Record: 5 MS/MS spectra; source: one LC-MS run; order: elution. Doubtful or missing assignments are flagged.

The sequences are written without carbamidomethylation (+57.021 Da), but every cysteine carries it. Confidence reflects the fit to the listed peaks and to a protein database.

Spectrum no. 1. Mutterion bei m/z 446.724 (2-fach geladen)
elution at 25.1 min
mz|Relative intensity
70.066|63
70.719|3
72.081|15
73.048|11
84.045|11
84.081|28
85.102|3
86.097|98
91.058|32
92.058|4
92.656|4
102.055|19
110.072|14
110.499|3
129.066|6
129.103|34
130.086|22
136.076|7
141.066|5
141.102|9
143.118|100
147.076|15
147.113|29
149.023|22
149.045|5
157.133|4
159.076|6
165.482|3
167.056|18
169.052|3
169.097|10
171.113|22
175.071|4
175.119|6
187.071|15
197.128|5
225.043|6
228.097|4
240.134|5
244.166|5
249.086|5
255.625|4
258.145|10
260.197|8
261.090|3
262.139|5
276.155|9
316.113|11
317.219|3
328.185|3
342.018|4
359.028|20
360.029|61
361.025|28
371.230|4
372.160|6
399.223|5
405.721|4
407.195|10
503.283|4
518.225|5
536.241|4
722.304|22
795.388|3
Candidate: unknown

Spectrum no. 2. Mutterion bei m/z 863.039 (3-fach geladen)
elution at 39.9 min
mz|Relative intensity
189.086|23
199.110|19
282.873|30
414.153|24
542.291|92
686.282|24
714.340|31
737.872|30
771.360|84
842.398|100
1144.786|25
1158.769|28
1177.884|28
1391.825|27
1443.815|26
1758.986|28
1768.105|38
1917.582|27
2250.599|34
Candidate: no peptide assigned

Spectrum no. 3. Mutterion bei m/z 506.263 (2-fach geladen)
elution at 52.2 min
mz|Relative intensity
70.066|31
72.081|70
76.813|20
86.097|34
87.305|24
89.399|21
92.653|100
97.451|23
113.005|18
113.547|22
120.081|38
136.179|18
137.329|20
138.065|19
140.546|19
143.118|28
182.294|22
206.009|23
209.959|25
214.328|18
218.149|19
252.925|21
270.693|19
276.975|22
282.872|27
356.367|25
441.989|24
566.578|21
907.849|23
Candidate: HLSVDQNAK (25%)
Marked peaks: 72.081 -> imm(V), 86.097 -> imm(L/I), 218.149 -> y2

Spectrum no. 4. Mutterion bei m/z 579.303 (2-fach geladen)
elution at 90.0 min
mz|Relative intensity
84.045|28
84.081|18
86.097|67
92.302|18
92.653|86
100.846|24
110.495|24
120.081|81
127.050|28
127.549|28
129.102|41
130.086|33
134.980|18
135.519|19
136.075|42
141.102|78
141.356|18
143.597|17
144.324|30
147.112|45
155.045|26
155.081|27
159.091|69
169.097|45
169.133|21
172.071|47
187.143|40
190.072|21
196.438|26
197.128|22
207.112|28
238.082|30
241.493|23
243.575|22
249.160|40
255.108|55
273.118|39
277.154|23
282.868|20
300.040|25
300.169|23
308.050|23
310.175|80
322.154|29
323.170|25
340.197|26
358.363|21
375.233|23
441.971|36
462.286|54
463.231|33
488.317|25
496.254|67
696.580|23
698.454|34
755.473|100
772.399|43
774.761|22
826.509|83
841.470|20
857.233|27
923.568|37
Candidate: no reliable match

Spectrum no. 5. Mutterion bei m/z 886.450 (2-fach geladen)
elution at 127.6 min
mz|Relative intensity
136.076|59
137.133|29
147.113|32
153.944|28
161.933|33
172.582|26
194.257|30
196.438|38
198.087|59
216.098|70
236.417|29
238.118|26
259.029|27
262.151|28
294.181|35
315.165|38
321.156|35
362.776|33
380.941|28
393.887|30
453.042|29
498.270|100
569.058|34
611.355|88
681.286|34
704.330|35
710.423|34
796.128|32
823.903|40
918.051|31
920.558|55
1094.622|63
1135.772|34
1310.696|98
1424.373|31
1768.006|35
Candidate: unknown

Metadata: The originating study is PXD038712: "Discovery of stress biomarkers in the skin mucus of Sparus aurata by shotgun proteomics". Sample origin: Sparus aurata. Digest: trypsin. Acquisition instrument: Q Exactive.